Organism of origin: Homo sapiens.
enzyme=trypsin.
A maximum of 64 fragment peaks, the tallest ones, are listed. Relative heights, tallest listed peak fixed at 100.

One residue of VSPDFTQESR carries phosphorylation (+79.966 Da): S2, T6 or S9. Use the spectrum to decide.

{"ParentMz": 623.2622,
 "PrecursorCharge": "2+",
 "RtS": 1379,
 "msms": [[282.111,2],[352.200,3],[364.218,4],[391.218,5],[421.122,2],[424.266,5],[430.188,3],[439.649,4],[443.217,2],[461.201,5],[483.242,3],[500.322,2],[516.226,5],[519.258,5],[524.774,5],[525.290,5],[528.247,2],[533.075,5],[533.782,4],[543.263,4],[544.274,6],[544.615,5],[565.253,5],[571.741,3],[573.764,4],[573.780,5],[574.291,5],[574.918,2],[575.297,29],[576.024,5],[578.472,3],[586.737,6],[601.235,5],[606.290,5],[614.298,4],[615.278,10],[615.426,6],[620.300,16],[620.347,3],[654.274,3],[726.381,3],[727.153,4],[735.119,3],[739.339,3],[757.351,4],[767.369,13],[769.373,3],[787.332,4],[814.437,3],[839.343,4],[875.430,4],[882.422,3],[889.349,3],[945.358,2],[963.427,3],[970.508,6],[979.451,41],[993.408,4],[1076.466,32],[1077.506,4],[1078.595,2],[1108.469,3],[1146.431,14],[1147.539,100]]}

Looking at y5 at 620.300, y6 at 767.369 and y8 at 979.451, the match is with S2, not with T6. S2 accounts for y5 at 620.300, y6 at 767.369 and y8 at 979.451, which S9 cannot do. S2 carries the modification: VS[+79.9663]PDFTQESR.

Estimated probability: 99%
Assigned peaks: 519.258 y4, 528.247 b5-H3PO4, 620.300 y5, 757.351 b7-H3PO4, 767.369 y6, 979.451 y8, 1146.431 y9